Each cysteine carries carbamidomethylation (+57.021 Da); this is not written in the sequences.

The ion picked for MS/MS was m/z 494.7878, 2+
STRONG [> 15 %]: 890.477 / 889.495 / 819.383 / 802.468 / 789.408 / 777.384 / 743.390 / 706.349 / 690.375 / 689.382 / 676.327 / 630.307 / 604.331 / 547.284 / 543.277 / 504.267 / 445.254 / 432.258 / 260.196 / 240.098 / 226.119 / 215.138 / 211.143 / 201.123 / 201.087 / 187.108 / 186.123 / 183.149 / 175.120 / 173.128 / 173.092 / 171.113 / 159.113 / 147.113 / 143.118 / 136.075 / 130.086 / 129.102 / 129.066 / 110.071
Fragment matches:
y1+	147.113
y2+	260.196
y4+	504.267
y6+	689.382
y7+	802.468
y8+	889.495
y8++	445.254
b2+	187.108
y1-H2O+	129.102
y1-NH3+	130.086
a2+	159.113
Candidates, best first: {"VSIGKDELK": "confident"}
Modifications: none
Elemental formula: C43H77N11O15
Calculated monoisotopic mass: 987.5601 Da
Error: +1.0 ppm
Bond coverage: 6 of 8
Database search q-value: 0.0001
Protein: Negative elongation factor D (Nelfcd, Q922L6)
Position in protein: 377-385
Taxon: Mus musculus
Precursor neutral mass: 987.561 Da

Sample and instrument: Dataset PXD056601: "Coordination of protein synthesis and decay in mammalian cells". The sample material stems from Mus musculus. Proteins were digested with trypsin. MS2 spectra: HCD, acquired on Orbitrap Exploris 480.